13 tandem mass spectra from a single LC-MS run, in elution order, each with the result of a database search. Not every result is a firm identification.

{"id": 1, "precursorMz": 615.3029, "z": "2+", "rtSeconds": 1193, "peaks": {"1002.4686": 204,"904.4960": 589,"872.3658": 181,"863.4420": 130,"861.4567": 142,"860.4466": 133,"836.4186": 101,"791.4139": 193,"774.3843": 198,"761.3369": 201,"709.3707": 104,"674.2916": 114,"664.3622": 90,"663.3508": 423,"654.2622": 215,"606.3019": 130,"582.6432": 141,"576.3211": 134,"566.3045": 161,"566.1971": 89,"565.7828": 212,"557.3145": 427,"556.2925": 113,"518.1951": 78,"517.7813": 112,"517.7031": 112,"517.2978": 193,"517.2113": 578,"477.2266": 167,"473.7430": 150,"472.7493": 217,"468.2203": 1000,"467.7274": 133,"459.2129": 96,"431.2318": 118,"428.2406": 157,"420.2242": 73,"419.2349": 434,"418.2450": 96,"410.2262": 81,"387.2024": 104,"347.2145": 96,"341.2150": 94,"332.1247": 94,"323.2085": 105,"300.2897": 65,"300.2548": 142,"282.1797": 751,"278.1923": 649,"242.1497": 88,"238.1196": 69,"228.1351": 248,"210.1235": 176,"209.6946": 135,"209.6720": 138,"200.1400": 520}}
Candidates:
- QVLQSTQS[Phospho]PR[Label:13C(6)]: 98%
Mods: phosphorylation on S8 and a heavy SILAC label on R10; Organism: Homo sapiens
Assignments:
ion	m/z
a2	200.14
b2-H2O	210.12
b2	228.14
y2	278.19
b3-H2O	323.21
b3	341.22
y3-H3PO4	347.21
precursor-H3PO4++	566.30
y5-H3PO4	576.32
precursor-H2O++	606.30
y6-H3PO4	663.35
y5	674.29
y6	761.34
y7-H3PO4	791.41
y7-NH3	872.37
y8-H3PO4	904.50
y8	1002.47

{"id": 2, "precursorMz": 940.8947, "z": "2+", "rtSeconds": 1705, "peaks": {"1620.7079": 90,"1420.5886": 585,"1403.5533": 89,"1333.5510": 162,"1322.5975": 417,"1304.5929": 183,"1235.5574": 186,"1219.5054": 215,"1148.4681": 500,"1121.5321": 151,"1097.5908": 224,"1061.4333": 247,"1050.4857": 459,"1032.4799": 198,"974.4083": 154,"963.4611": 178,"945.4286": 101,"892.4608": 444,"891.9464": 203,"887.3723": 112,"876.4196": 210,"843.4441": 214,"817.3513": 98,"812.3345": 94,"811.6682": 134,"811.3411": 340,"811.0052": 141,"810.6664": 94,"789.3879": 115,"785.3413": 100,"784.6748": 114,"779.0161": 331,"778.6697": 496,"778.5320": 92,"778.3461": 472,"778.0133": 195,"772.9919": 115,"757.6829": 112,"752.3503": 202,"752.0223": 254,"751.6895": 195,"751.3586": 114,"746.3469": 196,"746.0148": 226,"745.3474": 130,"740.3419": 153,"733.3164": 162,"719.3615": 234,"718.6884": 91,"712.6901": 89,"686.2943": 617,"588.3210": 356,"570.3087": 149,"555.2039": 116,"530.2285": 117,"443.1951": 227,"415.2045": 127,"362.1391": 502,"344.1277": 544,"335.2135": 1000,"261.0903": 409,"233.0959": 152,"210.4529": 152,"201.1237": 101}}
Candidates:
- METVSNASSSSNPSS[Phospho]PGR[Label:13C(6)]: 90%
- METVSNASSSSNPS[Phospho]SPGR[Label:13C(6)]: 5%
Localization is not certain.
Mods: phosphorylation on S15 and a heavy SILAC label on R18; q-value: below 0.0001; Organism: Homo sapiens
Assignments (top candidate):
ion	m/z
TV internal	201.12
a2	233.10
b2	261.09
y3	335.21
b3-H2O	344.13
b3	362.14
b4-H2O	443.20
b5-H2O	530.23
y6-H3PO4	588.32
y6	686.29
b7	733.32
y8-H3PO4	789.39
y9-H3PO4	876.42
y8	887.37
y10-H3PO4	963.46
y9	974.41
y11-H3PO4	1050.49
y10	1061.43
y12-H3PO4	1121.53
y11	1148.47
y12	1219.51
y13-H3PO4	1235.56
y14-H3PO4	1322.60
y13	1333.55
y14-NH3	1403.55
y14	1420.59
y16	1620.71

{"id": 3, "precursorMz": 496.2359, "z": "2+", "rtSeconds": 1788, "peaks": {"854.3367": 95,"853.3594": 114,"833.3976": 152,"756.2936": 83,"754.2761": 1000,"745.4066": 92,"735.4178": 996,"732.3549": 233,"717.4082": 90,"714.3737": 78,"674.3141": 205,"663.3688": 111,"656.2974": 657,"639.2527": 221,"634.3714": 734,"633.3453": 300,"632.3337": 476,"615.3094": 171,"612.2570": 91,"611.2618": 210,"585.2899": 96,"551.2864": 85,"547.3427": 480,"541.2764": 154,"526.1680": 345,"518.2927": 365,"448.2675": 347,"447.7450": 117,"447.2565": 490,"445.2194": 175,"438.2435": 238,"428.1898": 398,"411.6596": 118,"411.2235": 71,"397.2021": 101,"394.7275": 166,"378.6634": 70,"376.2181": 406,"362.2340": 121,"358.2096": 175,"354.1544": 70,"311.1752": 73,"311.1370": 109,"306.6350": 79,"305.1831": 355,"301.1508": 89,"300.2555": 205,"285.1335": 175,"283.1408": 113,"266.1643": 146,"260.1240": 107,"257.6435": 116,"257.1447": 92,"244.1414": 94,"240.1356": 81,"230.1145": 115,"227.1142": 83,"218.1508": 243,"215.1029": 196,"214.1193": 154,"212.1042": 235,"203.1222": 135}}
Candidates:
- SATSVS[Phospho]LDK[Label:2H(4)]: 40%
- other: 60%
Assignments:
ion	m/z
b3	260.12
y2	266.16
y4-H3PO4	448.27
y5-H3PO4	547.34
y6-H3PO4	634.37
y6	732.35
y7-H3PO4	735.42
y7	833.40

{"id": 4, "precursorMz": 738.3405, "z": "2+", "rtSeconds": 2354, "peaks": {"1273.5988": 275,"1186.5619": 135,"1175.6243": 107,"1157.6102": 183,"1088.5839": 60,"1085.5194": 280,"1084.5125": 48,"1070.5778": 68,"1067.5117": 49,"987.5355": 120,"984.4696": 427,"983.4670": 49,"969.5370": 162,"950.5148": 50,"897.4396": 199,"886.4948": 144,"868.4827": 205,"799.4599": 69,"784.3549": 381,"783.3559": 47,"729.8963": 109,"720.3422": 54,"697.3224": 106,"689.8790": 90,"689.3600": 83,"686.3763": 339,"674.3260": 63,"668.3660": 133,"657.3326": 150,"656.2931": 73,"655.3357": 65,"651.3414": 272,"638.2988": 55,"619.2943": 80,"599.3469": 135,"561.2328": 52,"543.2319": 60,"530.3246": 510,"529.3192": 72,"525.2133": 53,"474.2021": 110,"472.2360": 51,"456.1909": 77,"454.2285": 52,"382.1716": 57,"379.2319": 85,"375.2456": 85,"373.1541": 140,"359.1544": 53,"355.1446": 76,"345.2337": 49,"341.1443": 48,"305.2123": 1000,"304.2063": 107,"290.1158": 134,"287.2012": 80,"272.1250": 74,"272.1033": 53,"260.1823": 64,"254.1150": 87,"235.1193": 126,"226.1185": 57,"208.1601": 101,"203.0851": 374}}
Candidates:
- AMSTTSISS[Phospho]PQPGK[Label:2H(4)]: 99%
Mods: phosphorylation on S9 and a SILAC label on K14; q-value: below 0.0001; Organism: Homo sapiens
Assignments:
ion	m/z
b2	203.09
y2	208.16
PQ internal	226.12
b3-H2O	272.10
y3-H2O	287.20
b3	290.12
y3	305.21
b4-H2O	373.15
b5-H2O	474.20
y5	530.32
b6-H2O	561.23
y6-H3PO4	599.35
y7-H3PO4	686.38
precursor-H3PO4++	689.36
y6	697.32
y7	784.35
y8-H3PO4	799.46
y9-H3PO4	886.49
y8	897.44
y9	984.47
y10-H3PO4	987.54
y10-H2O	1067.51
y10	1085.52
y11-H3PO4	1088.58
y12-H3PO4	1175.62
y11	1186.56
y12	1273.60

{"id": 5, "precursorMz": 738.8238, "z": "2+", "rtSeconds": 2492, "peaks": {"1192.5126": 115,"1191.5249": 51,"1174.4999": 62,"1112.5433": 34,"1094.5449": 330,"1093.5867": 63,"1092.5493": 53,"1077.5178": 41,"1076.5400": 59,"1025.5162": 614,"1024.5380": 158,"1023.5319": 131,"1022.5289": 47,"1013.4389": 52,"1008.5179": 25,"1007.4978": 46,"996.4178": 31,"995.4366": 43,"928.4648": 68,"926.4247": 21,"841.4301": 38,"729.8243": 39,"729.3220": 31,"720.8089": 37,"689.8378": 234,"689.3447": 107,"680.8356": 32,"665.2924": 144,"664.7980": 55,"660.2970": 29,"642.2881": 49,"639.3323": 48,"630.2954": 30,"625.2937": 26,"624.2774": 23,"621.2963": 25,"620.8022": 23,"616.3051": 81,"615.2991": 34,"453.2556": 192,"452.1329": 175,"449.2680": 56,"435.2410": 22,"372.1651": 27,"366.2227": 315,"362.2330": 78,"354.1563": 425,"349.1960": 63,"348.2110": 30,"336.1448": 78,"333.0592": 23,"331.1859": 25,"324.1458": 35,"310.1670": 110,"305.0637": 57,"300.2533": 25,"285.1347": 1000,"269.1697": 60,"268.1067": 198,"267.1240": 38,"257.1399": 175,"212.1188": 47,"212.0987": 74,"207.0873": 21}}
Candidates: no peptide assigned

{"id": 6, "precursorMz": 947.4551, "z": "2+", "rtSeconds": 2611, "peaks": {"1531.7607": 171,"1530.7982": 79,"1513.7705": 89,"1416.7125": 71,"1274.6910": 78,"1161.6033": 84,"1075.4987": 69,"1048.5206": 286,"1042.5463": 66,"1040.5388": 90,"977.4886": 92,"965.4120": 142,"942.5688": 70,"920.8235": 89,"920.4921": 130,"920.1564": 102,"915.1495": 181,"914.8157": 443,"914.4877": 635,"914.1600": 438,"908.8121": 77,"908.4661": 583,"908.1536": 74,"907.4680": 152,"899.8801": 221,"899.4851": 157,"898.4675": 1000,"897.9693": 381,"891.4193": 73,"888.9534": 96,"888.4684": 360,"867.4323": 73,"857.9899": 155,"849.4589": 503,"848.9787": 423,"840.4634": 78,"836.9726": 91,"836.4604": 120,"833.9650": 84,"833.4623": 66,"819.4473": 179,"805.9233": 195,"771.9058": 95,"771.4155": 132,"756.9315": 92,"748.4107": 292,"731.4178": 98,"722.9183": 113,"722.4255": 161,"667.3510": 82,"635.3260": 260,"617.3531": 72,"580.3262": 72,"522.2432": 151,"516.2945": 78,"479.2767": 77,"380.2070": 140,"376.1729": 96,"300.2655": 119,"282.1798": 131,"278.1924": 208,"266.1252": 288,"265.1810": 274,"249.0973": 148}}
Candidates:
- HQQQLLAS[Phospho]PGSSTVDNK[Label:2H(4)]: 99%
Mods: phosphorylation on S8 and a SILAC label on K17; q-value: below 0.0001; Organism: Homo sapiens
Assignments:
ion	m/z
b2-NH3	249.10
y2	265.18
b2	266.13
b3-H2O	376.17
y3	380.21
y4	479.28
b4	522.24
y5	580.33
b5	635.33
y6	667.35
b6	748.41
b7	819.45
b8-H3PO4	888.47
precursor-H3PO4++	898.47
y9	908.47
y10-H3PO4	977.49
b10-H3PO4	1042.55
y11-H3PO4	1048.52
y12-H3PO4	1161.60
y13-H3PO4	1274.69
b14-H3PO4	1416.71
y15-H3PO4	1530.80
b15-H3PO4	1531.76

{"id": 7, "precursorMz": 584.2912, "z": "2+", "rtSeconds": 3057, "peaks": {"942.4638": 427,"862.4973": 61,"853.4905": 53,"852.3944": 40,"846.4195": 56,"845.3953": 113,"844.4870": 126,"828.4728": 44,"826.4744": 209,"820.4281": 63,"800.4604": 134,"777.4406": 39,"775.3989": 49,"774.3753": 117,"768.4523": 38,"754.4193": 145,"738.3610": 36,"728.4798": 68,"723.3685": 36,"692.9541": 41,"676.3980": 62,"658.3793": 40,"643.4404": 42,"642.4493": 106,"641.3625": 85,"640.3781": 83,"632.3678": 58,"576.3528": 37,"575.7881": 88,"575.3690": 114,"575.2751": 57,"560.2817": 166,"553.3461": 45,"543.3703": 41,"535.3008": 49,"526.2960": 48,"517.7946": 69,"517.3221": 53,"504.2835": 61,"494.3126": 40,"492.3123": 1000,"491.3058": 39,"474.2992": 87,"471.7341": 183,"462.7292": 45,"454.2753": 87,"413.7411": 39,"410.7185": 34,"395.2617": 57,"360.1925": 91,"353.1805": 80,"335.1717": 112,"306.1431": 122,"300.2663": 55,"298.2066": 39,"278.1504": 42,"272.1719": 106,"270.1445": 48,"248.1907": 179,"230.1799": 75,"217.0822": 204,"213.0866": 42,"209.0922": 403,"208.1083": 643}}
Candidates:
- QPPATT[Phospho]PPFK[Label:2H(4)]: 50%
- QPPAT[Phospho]TPPFK[Label:2H(4)]: 45%
Localization is not certain.
Organism: Homo sapiens
Assignments (top candidate):
ion	m/z
b2-H2O	208.11
b2-NH3	209.09
PAT internal	270.14
y2	298.21
b3-NH3	306.14
y3	395.26
y8-H2O++	462.73
y8++	471.73
y4-H2O	474.30
y4	492.31
precursor-H3PO4++	535.30
y6-H3PO4	676.40
y6	774.38
y8-H3PO4	844.49
y8	942.46

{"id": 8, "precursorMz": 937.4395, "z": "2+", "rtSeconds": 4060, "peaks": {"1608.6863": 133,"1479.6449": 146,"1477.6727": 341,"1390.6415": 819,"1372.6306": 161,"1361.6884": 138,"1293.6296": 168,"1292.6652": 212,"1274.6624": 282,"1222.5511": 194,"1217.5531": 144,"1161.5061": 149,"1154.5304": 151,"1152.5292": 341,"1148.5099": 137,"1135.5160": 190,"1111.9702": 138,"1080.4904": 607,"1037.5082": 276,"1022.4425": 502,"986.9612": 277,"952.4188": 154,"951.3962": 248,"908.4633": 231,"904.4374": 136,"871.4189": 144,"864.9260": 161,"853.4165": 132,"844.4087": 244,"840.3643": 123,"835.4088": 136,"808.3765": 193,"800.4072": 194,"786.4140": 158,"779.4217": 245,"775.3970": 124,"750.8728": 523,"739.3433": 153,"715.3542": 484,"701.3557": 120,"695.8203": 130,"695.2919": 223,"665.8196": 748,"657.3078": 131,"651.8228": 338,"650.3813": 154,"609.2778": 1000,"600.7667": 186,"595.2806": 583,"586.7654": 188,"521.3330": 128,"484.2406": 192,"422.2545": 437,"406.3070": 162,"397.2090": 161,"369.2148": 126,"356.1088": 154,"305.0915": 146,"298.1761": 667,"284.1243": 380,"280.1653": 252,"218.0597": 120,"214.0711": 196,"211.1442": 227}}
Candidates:
- DAPISPASIASSSST[Phospho]PSSK[Label:2H(4)]: 40%
- DAPISPASIASSS[Phospho]STPSSK[Label:2H(4)]: 20%
- DAPISPASIASSSS[Phospho]TPSSK[Label:2H(4)]: 20%
- DAPISPASIASS[Phospho]SSTPSSK[Label:2H(4)]: 10%
Localization is not certain.
Organism: Homo sapiens
Assignments (top candidate):
ion	m/z
PIS-H2O internal	280.17
b3	284.12
PIS internal	298.18
a4	369.21
b4	397.21
y4	422.25
b5	484.24
y14++	695.82
y15++	739.34
y17-H2O++	835.41
y17++	844.41
y9-H3PO4	853.42
y18-NH3++	871.42
y9	951.40
y10	1022.44
y11	1135.52
y12	1222.55
y14-H3PO4	1292.67
y14-H2O	1372.63
y14	1390.64
y15	1477.67

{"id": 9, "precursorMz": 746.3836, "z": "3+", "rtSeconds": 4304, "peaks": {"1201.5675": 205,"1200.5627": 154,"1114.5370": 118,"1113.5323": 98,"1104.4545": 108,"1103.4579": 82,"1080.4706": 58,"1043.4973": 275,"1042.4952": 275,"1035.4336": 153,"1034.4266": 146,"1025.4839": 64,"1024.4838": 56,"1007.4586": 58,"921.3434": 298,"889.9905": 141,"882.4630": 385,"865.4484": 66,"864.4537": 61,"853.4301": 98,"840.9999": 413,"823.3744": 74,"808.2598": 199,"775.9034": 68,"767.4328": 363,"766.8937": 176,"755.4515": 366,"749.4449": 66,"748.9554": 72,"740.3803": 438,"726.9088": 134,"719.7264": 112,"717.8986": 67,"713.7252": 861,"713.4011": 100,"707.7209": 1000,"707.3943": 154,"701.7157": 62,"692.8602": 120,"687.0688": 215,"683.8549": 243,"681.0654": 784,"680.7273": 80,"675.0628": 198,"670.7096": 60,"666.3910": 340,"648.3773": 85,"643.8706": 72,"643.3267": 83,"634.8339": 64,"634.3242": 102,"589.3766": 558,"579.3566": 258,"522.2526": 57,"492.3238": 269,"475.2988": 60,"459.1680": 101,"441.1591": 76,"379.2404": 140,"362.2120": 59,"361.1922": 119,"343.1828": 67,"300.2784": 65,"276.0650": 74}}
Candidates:
- ER[Label:13C(6)]S[Phospho]PSPLR[Label:13C(6)]GNVVPS[Phospho]PLPTR[Label:13C(6)]: 90%
Mods: a heavy SILAC label on R2, phosphorylation on S3, a heavy SILAC label on R8, phosphorylation on S14 and a heavy SILAC label on R19; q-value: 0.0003; Organism: Homo sapiens
Assignments:
ion	m/z
b3-H3PO4	361.19
y3-NH3	362.21
y3	379.24
b3-H2O	441.16
b3	459.17
y4-NH3	475.30
y4	492.32
y5	589.38
b11-H2O++	634.32
b11++	643.33
b12-H3PO4++	643.87
b12-H2O++	683.85
b12++	692.86
precursor-H3PO4+++	713.73
precursor-H2O+++	740.38
y14-H3PO4++	748.96
y7-H3PO4	755.45
b14-H3PO4++	775.90
y16-H3PO4++	841.00
y7	853.43
y16++	889.99

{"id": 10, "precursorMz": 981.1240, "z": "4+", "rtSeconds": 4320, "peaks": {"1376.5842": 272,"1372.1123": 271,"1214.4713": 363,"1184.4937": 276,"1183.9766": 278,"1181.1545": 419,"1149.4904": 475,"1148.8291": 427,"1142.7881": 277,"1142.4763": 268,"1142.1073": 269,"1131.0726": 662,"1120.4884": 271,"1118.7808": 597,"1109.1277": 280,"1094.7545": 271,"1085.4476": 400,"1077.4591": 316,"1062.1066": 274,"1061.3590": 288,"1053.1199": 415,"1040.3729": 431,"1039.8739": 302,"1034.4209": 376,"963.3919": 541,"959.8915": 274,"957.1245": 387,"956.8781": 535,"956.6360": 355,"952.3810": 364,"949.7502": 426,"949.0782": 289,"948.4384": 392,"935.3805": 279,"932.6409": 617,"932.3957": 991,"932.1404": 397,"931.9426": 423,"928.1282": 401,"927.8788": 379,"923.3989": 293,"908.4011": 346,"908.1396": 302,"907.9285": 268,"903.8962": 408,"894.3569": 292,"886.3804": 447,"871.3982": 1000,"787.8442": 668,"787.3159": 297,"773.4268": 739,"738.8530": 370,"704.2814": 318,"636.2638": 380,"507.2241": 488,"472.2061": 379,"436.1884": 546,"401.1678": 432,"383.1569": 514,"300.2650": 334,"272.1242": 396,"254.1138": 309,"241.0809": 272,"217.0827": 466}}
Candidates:
- SPSEAADEVC[Carbamidomethyl]ALEEKEPQKNES[Phospho]S[Phospho]NAS[Phospho]EEEAC[Carbamidomethyl]EK: 80%
- other: 20%
Assignments:
ion	m/z
y4++	254.11
b3	272.12
y6++	383.16
b4	401.17
y3	436.19
b5	472.21
y4	507.22
y5	636.26
b8	787.32
b9	886.38
y7	894.36
precursor-H3PO4++++	956.64
y9-H3PO4	1034.42
y17-H3PO4++	1039.87
y17-H3PO4++ iso1	1040.37
y8	1061.36

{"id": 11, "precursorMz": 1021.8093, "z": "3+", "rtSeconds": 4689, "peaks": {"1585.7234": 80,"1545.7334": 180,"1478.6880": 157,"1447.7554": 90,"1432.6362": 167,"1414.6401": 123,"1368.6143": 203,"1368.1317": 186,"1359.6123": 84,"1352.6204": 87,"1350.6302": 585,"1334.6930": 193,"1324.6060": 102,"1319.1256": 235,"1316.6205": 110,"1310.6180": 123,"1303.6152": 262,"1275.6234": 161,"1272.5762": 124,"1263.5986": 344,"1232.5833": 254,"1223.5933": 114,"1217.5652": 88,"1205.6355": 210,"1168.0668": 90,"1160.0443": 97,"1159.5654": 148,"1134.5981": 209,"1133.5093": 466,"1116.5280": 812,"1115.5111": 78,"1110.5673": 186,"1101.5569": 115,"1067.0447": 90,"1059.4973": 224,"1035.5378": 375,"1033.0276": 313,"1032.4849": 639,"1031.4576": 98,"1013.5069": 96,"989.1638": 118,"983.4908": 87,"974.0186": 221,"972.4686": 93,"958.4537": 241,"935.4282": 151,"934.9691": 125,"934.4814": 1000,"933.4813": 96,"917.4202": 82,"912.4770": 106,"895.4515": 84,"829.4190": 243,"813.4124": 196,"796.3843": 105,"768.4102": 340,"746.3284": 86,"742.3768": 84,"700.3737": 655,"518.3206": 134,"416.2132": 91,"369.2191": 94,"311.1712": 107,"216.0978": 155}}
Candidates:
- LSQSSQDSS[Phospho]PVR[Label:13C(6)]NLQSFGTEEPAYSTR[Label:13C(6)]: 95%
Mods: phosphorylation on S9, a heavy SILAC label on R12 and a heavy SILAC label on R27; Organism: Homo sapiens
Assignments:
ion	m/z
SQ internal	216.10
b3-H2O	311.17
y3	369.22
b4	416.21
y6	700.37
b7	746.33
y14++	796.38
y7	829.42
y16++	934.48
y8	958.45
precursor-H3PO4+++	989.16
y9	1059.50
y19-H3PO4++	1067.04
y20-H3PO4++	1110.57
y10	1116.53
y20++	1159.57
y21-H3PO4++	1168.07
b23-H3PO4++	1217.57
y11	1263.60
y22-NH3++	1272.58
y23-H3PO4++	1275.62
y24-H3PO4++	1319.13
y23++	1324.61
y12	1350.63
y24-NH3++	1359.61
y24++	1368.13
y13	1478.69
b14	1585.72

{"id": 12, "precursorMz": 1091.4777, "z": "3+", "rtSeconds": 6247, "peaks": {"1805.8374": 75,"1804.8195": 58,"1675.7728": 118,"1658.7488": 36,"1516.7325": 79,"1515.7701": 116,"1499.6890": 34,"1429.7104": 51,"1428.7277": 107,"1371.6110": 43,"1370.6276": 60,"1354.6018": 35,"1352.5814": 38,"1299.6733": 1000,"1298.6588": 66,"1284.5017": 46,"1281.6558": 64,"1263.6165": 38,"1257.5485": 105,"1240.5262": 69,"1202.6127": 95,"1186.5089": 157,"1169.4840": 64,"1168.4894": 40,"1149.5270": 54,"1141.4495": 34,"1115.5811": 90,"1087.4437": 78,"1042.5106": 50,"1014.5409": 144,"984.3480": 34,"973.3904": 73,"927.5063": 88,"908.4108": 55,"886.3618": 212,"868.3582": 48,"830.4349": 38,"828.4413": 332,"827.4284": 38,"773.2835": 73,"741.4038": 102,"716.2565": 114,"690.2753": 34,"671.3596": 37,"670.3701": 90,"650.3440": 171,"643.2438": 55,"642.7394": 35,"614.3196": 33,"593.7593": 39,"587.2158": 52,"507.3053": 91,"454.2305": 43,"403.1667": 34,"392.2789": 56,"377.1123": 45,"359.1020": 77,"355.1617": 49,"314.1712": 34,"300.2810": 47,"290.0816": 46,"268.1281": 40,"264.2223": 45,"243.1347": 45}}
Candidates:
- IS[Phospho]DC[Carbamidomethyl]EEGLSNVALEC[Carbamidomethyl]SEPSTSVSAYDQLK[Label:2H(4)]: 99%
Mods: phosphorylation on S2, carbamidomethylation on C4, carbamidomethylation on C15 and a SILAC label on K29; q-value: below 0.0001; Organism: Homo sapiens
Assignments:
ion	m/z
LE internal	243.13
y2	264.22
C[Carbamidomethyl]E internal	290.08
ALE internal	314.17
EC[Carbamidomethyl]S-H2O internal	359.10
EC[Carbamidomethyl]S internal	377.11
y3	392.28
LEC[Carbamidomethyl] internal	403.17
y4	507.31
b5-H3PO4	587.22
y12++	650.34
y5	670.37
b6-H3PO4	716.26
y6	741.40
b7-H3PO4	773.28
y7	828.44
b8-H3PO4	886.36
y8	927.51
b9-H3PO4	973.39
b8	984.35
y9	1014.54
b10-H3PO4	1087.44
y10	1115.58
b11-H3PO4	1186.51
y11	1202.61
b12-H3PO4	1257.55
y12-H2O	1281.66
b11	1284.50
y12	1299.67
b13-H3PO4	1370.63
y13	1428.73
b14-H3PO4	1499.69
y14	1515.77
y15-NH3	1658.75
y15	1675.77
y16	1804.82
y16 iso1	1805.84

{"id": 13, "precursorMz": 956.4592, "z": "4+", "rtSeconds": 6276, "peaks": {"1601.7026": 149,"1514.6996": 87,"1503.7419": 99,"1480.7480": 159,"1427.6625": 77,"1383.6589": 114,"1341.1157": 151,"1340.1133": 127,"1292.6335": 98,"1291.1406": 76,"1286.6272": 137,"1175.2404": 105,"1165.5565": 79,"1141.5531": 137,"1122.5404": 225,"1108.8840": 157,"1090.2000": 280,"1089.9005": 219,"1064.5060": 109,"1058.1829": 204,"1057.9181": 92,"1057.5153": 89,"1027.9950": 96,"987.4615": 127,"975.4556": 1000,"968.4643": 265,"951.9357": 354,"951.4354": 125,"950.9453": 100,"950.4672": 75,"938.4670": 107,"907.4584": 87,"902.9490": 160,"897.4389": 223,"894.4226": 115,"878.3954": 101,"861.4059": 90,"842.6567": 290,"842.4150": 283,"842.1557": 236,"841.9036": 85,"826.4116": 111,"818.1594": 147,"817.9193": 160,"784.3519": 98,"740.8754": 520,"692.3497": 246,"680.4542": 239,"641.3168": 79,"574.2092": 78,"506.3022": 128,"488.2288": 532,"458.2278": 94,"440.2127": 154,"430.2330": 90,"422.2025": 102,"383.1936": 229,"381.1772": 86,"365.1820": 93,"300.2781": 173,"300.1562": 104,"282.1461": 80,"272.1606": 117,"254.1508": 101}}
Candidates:
- EGITGPPADSSK[Label:2H(4)]PIGPDDAIDALSSDFTC[Carbamidomethyl]GS[Phospho]PTAAGK[Label:2H(4)]K[Label:2H(4)]: 90%
Mods: a SILAC label on K12, carbamidomethylation on C29, phosphorylation on S31, a SILAC label on K37 and a SILAC label on K38; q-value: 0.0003; Organism: Homo sapiens
Assignments:
ion	m/z
a3	272.16
b3-H2O	282.15
b3	300.16
PPAD internal	381.18
b4-H2O	383.19
a5	430.23
b5-H2O	440.21
b5	458.23
y7	680.45
y25+++	861.41
y18++	950.95
y10	1064.51
y32+++	1090.20
y33+++	1122.54
y34+++	1141.55
y11	1165.56
y35+++	1175.24
y26-H3PO4++	1291.14
y26++	1340.11
y13	1427.66
y15-H3PO4	1503.74
y14	1514.70
y15	1601.70

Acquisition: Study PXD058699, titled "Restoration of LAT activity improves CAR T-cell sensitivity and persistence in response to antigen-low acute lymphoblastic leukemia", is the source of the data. Source species: Homo sapiens. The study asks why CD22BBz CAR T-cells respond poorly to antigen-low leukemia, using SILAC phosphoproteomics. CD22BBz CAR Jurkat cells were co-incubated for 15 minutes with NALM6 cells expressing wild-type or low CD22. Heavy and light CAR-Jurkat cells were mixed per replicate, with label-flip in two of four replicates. Sample conditions: strain: Jurkat (CD22BBz CAR clone) co-incubated with NALM6; material: cells; time: 15 min co-incubation; extract: phosphopeptides (TiO2 and Fe-NTA enrichment); fraction: high pH fraction 5. Proteins were subjected to digestion with trypsin. Acquired on Q Exactive HF-X with HCD.